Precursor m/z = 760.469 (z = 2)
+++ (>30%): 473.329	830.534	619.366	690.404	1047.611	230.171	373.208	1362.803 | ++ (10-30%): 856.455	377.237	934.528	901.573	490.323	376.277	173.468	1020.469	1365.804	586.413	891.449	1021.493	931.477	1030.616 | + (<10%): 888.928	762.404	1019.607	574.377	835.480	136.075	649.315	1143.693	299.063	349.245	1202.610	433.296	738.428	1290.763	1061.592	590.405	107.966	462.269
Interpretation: [TMT6plex]-FLEAPFLPK[TMT6plex]
Certainty: very high, 99%
Mods: a TMT 6/10/11-plex tag on the N-terminus and a TMT 6/10/11-plex tag on K9 | Cleavages seen: 7 of 8 | Protein's organism: Chlamydomonas reinhardtii | Measured neutral mass: 1518.923 Da | Residues the ladder does not order: P5-F6
What each peak is:
ion	m/z
intact tag	230.171
a1	349.245
y1	376.277
b1	377.237
y2	473.329
b2	490.323
y3	586.413
b3	619.366
b4	690.404
y5	830.534
y6	901.573
b6	934.528
y7	1030.616
b7	1047.611
y8	1143.693

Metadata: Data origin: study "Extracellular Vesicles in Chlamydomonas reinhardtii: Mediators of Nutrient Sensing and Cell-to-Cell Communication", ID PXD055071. The sample originates from Chlamydomonas reinhardtii. Experimental condition: material: extracellular vesicles from culture medium. Proteolysis was carried out with trypsin. Mass spectrometer: Orbitrap Fusion. Fragmentation method: HCD.